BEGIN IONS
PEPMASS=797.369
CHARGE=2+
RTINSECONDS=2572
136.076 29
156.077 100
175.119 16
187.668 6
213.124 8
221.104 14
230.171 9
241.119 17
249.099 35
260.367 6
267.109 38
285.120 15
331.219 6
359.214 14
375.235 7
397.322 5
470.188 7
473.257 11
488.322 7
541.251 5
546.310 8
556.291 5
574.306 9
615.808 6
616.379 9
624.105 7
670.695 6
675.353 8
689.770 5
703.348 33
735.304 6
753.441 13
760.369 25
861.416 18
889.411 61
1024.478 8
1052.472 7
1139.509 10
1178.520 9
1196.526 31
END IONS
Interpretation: (+229.16)-ENTEGEYSGIEH (99%)
Matched intensity: 71%; Bond coverage: 11 of 11; Protein: Isocitrate dehydrogenase [NAD] subunit alpha, mitochondrial (Idh3a, Q9D6R2); Species: Mus musculus; Neutral mass: 1592.723 Da; Cleavage: one end was not made by the enzyme; Order taken from the database: none
Peak assignments: 156.077 y1 +H, 285.120 y2 +E, 359.214 b1 +(+229.16)-E, 473.257 b2 +N, 574.306 b3 +T, 703.348 b4 +E, 760.369 b5 +G, 889.411 b6 +E, 1052.472 b7 +Y, 1139.509 b8 +S, 1196.526 b9 +G, 267.109 y2-H2O, 556.291 b3-H2O, 1178.520 b9-H2O, 331.219 a1, 546.310 a3, 675.353 a4, 861.416 a6, 1024.478 a7, 136.076 immonium Y, 230.171 whole tag

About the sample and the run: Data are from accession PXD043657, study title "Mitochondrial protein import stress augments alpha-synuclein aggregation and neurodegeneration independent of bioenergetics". This one is from Mus musculus. The sample: material: spinal cord, Triton X-100 insoluble fraction; extract: 0.5% Triton X-100 insoluble fraction. Proteins were subjected to digestion with trypsin. Instrument of acquisition: Orbitrap Fusion Lumos.